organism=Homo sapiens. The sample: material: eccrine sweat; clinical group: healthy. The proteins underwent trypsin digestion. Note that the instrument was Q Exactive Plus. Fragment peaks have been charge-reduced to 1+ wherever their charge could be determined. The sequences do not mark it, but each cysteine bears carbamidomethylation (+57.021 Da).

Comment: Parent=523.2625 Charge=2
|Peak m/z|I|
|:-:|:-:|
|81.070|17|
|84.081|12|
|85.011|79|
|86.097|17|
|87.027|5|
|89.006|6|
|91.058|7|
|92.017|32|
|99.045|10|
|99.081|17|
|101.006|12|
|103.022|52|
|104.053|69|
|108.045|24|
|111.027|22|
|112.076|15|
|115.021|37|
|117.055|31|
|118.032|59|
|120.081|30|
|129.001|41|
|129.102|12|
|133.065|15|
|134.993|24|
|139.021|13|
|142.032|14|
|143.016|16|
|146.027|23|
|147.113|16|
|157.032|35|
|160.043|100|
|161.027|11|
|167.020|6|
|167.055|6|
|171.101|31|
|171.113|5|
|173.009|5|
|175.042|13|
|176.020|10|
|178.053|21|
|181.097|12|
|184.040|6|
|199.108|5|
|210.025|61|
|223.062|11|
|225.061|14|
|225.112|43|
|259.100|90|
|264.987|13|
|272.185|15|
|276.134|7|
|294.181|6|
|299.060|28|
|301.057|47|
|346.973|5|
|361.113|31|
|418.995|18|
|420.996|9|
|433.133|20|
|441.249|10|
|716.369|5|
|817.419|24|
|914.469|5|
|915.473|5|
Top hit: MPTFQFFK (fairly confident)
Modifications: none | Formula: C52H72N10O11S | Calculated mass: 1044.5103 Da | Bonds covered: 6 of 7 | Protein match: Thioredoxin (TXN, P10599) | Order not fixed by the main ion series: F4-Q5
Annotated peaks:
104.053  M immonium
120.081  F immonium
817.419  y_6
147.113  y_1
84.081  K-NH3 immonium
129.102  y_1-H2O
441.249  y_3
294.181  y_2
716.369  y_5
915.473  y_7 isotope
914.469  y_7